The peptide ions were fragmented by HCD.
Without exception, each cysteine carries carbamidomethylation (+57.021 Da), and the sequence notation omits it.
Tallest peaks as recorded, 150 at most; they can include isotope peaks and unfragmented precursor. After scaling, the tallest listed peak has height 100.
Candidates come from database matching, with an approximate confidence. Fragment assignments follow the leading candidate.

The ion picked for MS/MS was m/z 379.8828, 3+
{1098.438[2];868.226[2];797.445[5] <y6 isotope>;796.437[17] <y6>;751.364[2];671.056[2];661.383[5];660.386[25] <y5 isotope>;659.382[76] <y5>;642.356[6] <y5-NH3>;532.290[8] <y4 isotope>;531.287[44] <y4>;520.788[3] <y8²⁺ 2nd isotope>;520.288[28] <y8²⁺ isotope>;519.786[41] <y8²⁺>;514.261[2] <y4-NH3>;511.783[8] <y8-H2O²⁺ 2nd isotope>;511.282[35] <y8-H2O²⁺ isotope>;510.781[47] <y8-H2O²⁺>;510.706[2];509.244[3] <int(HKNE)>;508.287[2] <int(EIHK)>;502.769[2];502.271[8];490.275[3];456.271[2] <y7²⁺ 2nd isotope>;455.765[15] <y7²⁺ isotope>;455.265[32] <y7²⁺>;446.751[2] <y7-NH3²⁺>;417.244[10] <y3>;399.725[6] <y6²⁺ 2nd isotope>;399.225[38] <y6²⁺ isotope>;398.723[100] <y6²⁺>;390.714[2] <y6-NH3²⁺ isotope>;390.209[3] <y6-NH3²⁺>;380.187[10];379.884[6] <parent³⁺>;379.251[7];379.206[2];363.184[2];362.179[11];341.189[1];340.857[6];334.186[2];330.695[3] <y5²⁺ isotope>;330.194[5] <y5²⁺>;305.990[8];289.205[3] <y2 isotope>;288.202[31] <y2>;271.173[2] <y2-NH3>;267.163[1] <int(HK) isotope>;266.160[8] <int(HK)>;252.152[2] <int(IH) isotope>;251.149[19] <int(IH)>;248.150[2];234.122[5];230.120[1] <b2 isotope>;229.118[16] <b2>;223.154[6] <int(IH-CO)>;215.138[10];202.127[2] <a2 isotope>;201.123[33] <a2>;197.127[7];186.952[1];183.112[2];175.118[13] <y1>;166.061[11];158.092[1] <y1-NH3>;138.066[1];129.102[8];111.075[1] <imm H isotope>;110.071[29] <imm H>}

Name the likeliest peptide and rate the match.
VEIHKNELR
How sure: 0.99

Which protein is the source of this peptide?
FERM domain-containing protein 3 (FRMD3, A2A2Y4), residues 191 to 199.

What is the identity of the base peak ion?
Peak m/z 398.723 -> y6²⁺: the last 6 residues (HKNELR), charge 2+.

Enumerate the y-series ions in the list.
y1, y2, y3, y4, y5, y6, y7 and y8.

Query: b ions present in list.
b2.